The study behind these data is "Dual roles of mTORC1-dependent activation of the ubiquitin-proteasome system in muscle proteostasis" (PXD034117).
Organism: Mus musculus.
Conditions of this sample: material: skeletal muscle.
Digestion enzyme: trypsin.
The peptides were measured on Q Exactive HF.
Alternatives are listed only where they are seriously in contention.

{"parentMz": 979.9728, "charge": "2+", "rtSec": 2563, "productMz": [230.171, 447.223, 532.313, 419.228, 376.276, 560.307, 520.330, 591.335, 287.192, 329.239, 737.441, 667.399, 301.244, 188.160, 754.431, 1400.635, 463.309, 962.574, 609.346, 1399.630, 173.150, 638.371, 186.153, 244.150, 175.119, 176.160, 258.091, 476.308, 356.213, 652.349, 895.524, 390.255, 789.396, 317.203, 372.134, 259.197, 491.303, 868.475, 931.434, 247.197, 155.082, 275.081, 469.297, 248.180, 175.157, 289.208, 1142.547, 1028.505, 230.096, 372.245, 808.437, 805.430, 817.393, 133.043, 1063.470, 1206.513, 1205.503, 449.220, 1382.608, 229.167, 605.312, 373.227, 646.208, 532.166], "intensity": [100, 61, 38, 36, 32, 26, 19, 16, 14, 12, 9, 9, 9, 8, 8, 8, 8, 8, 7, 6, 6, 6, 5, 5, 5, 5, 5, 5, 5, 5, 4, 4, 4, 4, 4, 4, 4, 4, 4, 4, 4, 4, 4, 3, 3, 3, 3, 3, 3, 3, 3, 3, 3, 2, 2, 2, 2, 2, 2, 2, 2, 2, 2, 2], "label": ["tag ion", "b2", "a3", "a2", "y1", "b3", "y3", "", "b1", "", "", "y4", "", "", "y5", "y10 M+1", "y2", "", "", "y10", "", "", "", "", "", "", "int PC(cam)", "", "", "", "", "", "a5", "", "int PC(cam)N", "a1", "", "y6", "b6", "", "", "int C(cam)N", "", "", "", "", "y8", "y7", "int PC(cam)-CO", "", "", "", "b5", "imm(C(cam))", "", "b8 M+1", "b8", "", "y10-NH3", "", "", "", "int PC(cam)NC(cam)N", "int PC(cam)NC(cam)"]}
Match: (tmt)-GC(cam)LPC(cam)NC(cam)NSFGSK(tmt)
Match probability: 99%
Monoisotopic mass: 1957.9214 Da; Backbone bonds with an ion: 11 of 12; Protein: Laminin subunit alpha-2 (Lama2, Q60675); Organism: Mus musculus